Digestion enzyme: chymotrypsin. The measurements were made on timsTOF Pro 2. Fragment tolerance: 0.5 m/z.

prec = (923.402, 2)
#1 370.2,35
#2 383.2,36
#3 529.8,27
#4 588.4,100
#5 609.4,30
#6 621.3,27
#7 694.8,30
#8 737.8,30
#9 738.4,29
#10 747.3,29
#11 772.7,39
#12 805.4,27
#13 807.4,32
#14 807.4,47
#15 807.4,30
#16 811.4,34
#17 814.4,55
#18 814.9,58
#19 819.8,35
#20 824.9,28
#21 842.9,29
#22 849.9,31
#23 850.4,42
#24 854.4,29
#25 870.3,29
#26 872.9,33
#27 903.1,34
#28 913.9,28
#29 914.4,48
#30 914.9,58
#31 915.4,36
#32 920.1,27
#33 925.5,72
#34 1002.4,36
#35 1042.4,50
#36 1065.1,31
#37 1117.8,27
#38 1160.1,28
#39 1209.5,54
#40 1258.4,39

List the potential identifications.
1. TMHQDQEGDTDAGLKAE | 0.99

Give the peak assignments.
- b3, 370.2
- y6, 588.4
- y15²⁺, 807.4
- b15²⁺, 814.4
- b16²⁺, 849.9
- b7, 870.3
- y16²⁺, 872.9
- prec-H2O²⁺, 914.4
- b9, 1042.4
- b11, 1258.4

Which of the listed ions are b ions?
b3, b7, b9, b11, b15 and b16.

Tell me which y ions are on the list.
y6, y15 and y16.

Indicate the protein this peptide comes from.
Isoform Fetal-tau of Microtubule-associated protein tau (MAPT, P10636-2), residues 30 to 46.